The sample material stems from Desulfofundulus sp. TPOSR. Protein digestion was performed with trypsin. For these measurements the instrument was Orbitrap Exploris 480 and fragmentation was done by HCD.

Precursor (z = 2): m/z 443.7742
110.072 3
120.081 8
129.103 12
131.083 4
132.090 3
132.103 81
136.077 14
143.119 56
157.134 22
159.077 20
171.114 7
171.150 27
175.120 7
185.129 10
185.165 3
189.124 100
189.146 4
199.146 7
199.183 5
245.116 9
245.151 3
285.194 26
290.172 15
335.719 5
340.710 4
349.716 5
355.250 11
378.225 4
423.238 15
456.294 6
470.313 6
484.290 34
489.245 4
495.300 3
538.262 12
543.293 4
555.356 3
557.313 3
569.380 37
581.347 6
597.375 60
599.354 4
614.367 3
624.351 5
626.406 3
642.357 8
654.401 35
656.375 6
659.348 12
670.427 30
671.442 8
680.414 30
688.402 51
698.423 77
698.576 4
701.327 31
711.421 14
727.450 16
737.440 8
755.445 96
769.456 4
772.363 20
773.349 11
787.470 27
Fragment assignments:
- y2, 189.124
- b7, 755.445
- y1, 132.103
- b6, 698.423
- b5, 597.375
- y6, 688.402
- a5, 569.380
- b4, 484.290
- a6, 670.427
- b6-H2O, 680.414
- a2, 171.150
- y7, 787.470
- internal TG, 159.077
- a7, 727.450
- y3, 290.172
- b3, 355.250
- b7-H2O, 737.440
- b2, 199.146
- y2-H2O, 171.114
- a4, 456.294
- b6 2+, 349.716
- internal TG-CO, 131.083
- b6-H2O 2+, 340.710
- b7 2+, 378.225
- y7-H2O, 769.456
Best match: VVREITGL (confidence 99%)
PTMs: none
Molecular formula: C39H71N11O12
Precursor error: +6.2 ppm
Precursor neutral mass: 885.534 Da
Cleavage: one end was not made by the enzyme
Stretches of unproven order: none